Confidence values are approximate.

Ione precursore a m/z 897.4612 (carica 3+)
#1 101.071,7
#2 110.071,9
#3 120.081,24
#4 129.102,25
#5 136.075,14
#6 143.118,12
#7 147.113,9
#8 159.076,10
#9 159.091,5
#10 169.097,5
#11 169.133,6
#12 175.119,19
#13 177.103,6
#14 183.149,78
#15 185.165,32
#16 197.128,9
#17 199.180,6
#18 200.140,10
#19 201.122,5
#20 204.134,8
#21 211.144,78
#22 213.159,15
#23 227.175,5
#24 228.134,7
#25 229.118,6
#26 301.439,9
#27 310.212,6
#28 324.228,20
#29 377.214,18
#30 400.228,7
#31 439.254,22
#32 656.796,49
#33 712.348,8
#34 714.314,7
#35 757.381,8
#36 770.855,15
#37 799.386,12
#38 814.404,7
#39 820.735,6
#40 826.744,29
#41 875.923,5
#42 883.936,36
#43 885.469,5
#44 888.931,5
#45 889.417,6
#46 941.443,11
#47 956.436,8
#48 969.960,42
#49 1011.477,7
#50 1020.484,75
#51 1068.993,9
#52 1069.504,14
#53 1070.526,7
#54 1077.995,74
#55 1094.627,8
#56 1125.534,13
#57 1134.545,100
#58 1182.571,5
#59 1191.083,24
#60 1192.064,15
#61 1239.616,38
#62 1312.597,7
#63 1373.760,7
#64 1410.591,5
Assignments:
* 1134.545 = y20^2
* 183.149 = int(PL-CO)
* 211.144 = int(PL)
* 1020.484 = y18^2
* 1077.995 = y19^2
* 656.796 = y11^2
* 969.960 = y17^2
* 1239.616 = y22^2
* 883.936 = y15^2
* 185.165 = a2
* 826.744 = y22^3
* 1191.083 = y21^2
* 439.254 = int(PLLD)
* 324.228 = int(PLL)
* 175.119 = y1
* 377.214 = y3
* 770.855 = y13^2
* 213.159 = b2
* 136.075 = imm(Y)
* 1125.534 = y20-H2O^2
* 941.443 = y16^2
* 159.076 = int(TG)
* 1068.993 = y19-H2O^2
* 197.128 = int(VP)
* 1312.597 = y11
* 714.314 = y12^2
* 1011.477 = y18-H2O^2
* 199.180 = int(LL-CO)
* 310.212 = b3
* 229.118 = int(LD)
* 169.133 = int(VP-CO)
* 1410.591 = y12-NH3
* 201.122 = int(LD-CO)
* 227.175 = int(LL)
* 1182.571 = y21-NH3^2
Possible peptides: {"LVPLLDTGDIIIDGGNSEYRD(cam)TTR": 0.35, "LVPLLDTGDIIIDGGNSE(cam)YRDTTR": 0.35}
Measured neutral mass: 2689.362 Da

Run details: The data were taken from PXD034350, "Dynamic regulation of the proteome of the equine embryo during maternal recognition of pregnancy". The sample material stems from Equus caballus. For digestion, trypsin was used. Setup: Q Exactive HF, HCD.